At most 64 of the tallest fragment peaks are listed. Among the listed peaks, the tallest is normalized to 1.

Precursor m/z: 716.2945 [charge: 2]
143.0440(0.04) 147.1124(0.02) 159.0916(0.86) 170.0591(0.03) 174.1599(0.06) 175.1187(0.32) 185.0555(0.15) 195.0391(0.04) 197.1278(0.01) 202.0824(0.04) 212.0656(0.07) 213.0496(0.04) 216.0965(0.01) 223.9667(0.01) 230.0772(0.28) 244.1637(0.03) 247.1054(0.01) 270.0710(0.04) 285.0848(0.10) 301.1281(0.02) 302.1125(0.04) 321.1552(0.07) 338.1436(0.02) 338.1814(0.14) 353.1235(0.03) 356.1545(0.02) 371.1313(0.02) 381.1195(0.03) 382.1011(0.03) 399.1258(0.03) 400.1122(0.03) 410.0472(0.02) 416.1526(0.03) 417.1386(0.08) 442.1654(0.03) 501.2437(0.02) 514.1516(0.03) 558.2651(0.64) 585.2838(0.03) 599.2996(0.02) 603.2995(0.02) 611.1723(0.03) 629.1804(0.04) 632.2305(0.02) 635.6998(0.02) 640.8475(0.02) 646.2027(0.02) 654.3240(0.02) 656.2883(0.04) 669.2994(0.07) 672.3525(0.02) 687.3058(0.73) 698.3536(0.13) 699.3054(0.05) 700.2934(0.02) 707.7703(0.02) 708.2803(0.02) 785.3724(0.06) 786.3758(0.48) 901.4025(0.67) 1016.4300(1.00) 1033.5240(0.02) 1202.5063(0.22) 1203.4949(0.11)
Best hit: DNWDDVEGYYR [99%]
Calculated mass: 1430.5739 Da | Precursor error: +0.4 ppm | Explained intensity: 80% | Cleavages seen: 9 of 10 | Precursor neutral mass: 1430.574 Da
Fragment matches:
159.09 → immonium W
175.12 → y1
202.08 → a2
212.07 → b2-H2O
213.05 → b2-NH3
230.08 → b2
301.13 → internal-NW
302.11 → internal-WD
321.16 → y2-NH3
338.18 → y2
399.13 → b3-NH3
416.15 → b3
417.14 → internal-WDD
501.24 → y3
514.15 → b4-NH3
558.27 → y4
629.18 → b5-NH3
646.20 → b5
669.30 → y5-H2O
687.31 → y5
786.38 → y6
901.40 → y7
1016.43 → y8
1202.51 → y9

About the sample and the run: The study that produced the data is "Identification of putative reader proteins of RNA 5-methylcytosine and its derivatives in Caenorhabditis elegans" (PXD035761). Source species: Caenorhabditis elegans. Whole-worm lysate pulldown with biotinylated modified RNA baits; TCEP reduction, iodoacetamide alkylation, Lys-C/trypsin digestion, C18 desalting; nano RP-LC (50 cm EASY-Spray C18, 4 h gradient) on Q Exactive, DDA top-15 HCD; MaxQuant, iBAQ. Experimental condition: material: whole worm lysate, RNA bait pulldown; time: gravid adult; medium: NGM plates with E. coli HB101. For digestion, trypsin was used. Recorded on Q Exactive. Fragment m/z values are singly charged equivalents where a charge could be assigned, and as recorded otherwise.